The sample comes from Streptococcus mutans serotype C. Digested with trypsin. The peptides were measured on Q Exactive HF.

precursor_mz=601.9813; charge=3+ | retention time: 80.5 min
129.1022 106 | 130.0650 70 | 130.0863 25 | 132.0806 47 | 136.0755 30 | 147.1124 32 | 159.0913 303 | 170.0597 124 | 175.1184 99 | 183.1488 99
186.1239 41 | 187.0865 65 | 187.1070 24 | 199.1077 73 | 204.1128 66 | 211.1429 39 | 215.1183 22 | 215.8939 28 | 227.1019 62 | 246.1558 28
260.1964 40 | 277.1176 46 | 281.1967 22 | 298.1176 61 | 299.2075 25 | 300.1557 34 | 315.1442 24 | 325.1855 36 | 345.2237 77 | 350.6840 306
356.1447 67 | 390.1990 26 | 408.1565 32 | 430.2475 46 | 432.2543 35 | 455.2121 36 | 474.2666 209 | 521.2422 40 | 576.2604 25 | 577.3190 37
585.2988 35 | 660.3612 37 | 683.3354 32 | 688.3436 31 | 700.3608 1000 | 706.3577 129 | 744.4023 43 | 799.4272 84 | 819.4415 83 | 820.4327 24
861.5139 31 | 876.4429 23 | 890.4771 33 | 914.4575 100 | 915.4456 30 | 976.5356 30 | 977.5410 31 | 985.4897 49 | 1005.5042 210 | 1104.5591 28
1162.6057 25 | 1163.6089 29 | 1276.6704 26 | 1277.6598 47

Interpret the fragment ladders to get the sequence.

The precursor sits at m/z 601.9813 with charge 3+, so the neutral mass is 1802.922 Da.

From the C-terminus, the y series, with water plus one proton (19.018) as its origin:
y1 175.1184: +156.1006 = R
y2 246.1558: +71.0374 = A
y3 345.2237: +99.0679 = V
y4 474.2666: +129.0429 = E
y6 700.3608: +226.0942 = a mass that would fit E + P
y7 799.4272: +99.0664 = V
y8 914.4575: +115.0303 = D
y9 985.4897: +71.0322 = A
Subtract the last y ion from the whole peptide (MH+): 818.44 = a gap (residues unknown)

b series from the N-terminal end, starting value H+ (1.007):
b2 186.1239: +185.1166 = a mass that would fit G + K
b3 299.2075: +113.0836 = L/I
b4 430.2475: +131.0400 = M
b5 577.3190: +147.0715 = F
b6 706.3577: +129.0387 = E
b7 819.4415: +113.0838 = L/I
b8 890.4771: +71.0356 = A
b9 1005.5042: +115.0271 = D

The steps fix [185.1166]LMFELADV[226.0942]EVAR, where a mass stands for residues that they leave open. L is written for L/I.

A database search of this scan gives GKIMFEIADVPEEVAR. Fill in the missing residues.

GK accounts for the 185.1166 gap (calc. 185.116).
PE accounts for the 226.0942 gap (calc. 226.095).
The whole peptide comes to 1802.924 Da, against 1802.922 measured.

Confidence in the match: very high
Fragment annotation: y6 700.3608, y6++ 350.6840, b9 1005.5042, y4 474.2666, b6 706.3577, y8 914.4575, y1 175.1184, y7 799.4272, b7 819.4415, y3 345.2237, int. PE-CO 199.1077, int. PEE 356.1447, int. PE 227.1019, y9 985.4897, b4 430.2475, int. FE 277.1176, b2 186.1239, int. IMFE 521.2422, b5 577.3190, int. VPEE 455.2121, y5-H2O 585.2988, int. IAD 300.1557, b8 890.4771, int. MFE 408.1565, y6-NH3 683.3354, b6-H2O 688.3436, y2 246.1558, int. FEI 390.1990, b3 299.2075, b3-H2O 281.1967